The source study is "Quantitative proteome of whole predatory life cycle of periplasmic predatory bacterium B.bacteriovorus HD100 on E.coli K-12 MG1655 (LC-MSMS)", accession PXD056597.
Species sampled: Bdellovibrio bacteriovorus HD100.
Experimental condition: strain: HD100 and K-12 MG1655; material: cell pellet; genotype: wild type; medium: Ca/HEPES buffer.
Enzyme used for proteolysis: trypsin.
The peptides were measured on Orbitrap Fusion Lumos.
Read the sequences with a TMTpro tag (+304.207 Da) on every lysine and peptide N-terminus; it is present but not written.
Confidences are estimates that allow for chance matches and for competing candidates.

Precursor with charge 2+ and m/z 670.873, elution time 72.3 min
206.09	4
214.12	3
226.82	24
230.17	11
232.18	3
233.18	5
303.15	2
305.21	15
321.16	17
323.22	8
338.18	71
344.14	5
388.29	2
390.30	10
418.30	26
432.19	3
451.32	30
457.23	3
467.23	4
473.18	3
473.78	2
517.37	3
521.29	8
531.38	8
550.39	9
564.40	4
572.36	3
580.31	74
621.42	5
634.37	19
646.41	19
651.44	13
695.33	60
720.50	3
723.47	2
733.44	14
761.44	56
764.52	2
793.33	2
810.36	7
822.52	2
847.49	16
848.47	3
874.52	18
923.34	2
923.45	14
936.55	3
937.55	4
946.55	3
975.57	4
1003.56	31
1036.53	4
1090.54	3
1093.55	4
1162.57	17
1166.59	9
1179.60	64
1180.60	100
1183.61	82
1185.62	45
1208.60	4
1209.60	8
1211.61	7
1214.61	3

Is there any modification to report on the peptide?
Modifications to report: none.

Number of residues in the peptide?
Length: 8 residues.

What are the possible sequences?
LIDDLEYR
Conf.: 99%

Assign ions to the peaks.
305.21: tag ion
321.16: y2-NH3
338.18: y2
344.14: IDD internal
390.30: a1
418.30: b1
457.23: IDDL internal
467.23: y3
473.18: DDLE internal
531.38: b2
580.31: y4
646.41: b3
695.33: y5
733.44: a4
761.44: b4
793.33: y6-NH3
810.36: y6
874.52: b5
923.45: y7
975.57: a6
1003.56: b6

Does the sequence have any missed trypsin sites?
None present.

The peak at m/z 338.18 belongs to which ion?
The peak at m/z 338.18 is the ion y2, which here means the last 2 residues (YR), charge 1+.